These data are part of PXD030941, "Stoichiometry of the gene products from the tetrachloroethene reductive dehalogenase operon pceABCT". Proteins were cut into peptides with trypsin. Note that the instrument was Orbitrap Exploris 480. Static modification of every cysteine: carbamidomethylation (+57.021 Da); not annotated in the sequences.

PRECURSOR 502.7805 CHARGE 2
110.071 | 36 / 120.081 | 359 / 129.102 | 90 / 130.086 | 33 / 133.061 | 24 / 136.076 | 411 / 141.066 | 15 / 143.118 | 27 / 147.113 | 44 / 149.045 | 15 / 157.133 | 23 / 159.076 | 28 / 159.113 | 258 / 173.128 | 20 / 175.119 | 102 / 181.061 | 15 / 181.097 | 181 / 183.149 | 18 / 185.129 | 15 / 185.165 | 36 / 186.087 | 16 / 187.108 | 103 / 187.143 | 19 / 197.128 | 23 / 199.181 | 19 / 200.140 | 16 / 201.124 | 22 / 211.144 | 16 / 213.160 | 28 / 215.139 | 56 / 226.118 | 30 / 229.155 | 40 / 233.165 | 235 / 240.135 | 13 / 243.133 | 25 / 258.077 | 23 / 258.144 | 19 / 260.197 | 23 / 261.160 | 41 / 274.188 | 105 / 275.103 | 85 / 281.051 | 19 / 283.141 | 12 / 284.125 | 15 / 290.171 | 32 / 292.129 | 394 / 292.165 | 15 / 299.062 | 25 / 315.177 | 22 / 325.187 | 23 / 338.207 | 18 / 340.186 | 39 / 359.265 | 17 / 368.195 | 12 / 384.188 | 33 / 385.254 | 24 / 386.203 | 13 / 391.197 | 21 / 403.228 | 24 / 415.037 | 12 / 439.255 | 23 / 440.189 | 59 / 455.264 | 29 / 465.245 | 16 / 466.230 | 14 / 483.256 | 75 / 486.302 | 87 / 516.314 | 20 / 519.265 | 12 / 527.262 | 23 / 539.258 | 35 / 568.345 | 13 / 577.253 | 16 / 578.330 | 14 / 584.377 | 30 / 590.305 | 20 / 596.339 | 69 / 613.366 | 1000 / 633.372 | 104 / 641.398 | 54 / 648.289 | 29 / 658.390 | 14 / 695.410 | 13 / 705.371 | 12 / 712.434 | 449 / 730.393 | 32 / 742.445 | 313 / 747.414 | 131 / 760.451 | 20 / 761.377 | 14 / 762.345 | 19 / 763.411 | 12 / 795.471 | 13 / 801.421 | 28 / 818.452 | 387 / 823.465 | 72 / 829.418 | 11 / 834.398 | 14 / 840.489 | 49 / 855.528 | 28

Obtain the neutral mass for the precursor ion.
The calculation (m/z − 1.00728) × 2 returns 1003.546 Da.

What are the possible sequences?
SVANFTRPL - firm, 99%

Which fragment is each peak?
229.155 (y2 +PL) | 385.254 (y3 +R) | 486.302 (y4 +T) | 633.372 (y5 +F) | 747.414 (y6 +N) | 818.452 (y7 +A) | 187.108 (b2 +SV) | 258.144 (b3 +A) | 211.144 (y2-H2O) | 730.393 (y6-NH3) | 801.421 (y7-NH3) | 240.135 (b3-H2O) | 159.113 (a2) | 519.265 (NFTR internal) | 120.081 (imm(F))

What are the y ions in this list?
y2, y3, y4, y5, y6 and y7.